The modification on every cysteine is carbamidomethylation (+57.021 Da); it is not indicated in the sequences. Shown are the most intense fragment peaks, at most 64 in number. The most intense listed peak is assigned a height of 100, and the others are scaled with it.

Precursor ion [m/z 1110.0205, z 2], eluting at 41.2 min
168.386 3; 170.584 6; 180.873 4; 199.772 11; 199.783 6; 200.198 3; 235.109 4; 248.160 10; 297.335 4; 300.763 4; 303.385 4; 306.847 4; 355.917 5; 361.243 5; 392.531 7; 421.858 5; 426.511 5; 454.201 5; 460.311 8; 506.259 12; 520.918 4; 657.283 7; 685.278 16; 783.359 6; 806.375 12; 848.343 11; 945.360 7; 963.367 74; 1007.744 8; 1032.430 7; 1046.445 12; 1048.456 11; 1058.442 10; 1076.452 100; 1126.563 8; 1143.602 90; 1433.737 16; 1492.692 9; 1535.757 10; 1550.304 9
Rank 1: TTTEDHYDIPNNQTEVLTK (0.90)
Modified residues: none; Molecular formula: C94H147N25O37; Calculated mass: 2218.0390 Da; Intensity explained: 67%; Bonds covered: 7 of 18; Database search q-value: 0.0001
Explained peaks: 248.16 is y2; 361.24 is y3; 460.31 is y4; 1143.60 is y10; 685.28 is b6; 848.34 is b7; 963.37 is b8; 1076.45 is b9; 1126.56 is y10-17; 945.36 is b8-18; 1058.44 is b9-18; 657.28 is a6; 1048.46 is a9; 454.20 is int. PNNQ

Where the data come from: Organism of origin: Schistosoma mansoni. The sample: material: esophageal fragment of adult worm; time: adult, 45 days after mouse infection. Protease for the digest: trypsin. Instrument | Q Exactive HF.